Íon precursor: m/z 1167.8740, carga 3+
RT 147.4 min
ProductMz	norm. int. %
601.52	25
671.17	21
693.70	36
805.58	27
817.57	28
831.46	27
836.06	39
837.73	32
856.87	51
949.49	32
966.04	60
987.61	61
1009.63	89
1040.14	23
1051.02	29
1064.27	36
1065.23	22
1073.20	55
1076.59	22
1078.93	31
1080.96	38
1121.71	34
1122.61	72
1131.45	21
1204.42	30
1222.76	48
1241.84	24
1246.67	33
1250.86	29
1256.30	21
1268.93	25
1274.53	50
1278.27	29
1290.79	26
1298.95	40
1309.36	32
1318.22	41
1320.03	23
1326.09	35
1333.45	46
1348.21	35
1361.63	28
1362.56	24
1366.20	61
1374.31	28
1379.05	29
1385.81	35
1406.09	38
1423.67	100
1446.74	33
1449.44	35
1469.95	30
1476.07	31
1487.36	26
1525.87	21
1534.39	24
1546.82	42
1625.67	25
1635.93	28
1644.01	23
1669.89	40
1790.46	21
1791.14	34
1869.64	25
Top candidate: LTYSSAMLSSAESSLDFSQSSSLLDGGSGPGGDYK
Match confidence: good, 90%
PTMs: none; Calculated monoisotopic mass: 3500.5777 Da; Intensity explained: 28%; Bond coverage: 12 of 34; Organism: Bos taurus; Precursor neutral mass: 3500.600 Da
What each peak is: 693.70 y7; 837.73 y9; 856.87 y18^2; 987.61 y20^2; 1009.63 y11; 1122.61 y12; 1131.45 y23^2; 1241.84 b12; 1274.53 y26^2; 1318.22 y27^2; 1333.45 b26^2; 1361.63 b27^2; 1476.07 y30^2; 1644.01 b16; 1791.14 b17

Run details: Source organism: Bos taurus. Proteins were proteolysed with trypsin. Acquired on LTQ Orbitrap with CID. MS2 resolution: low (0.5 m/z tolerance).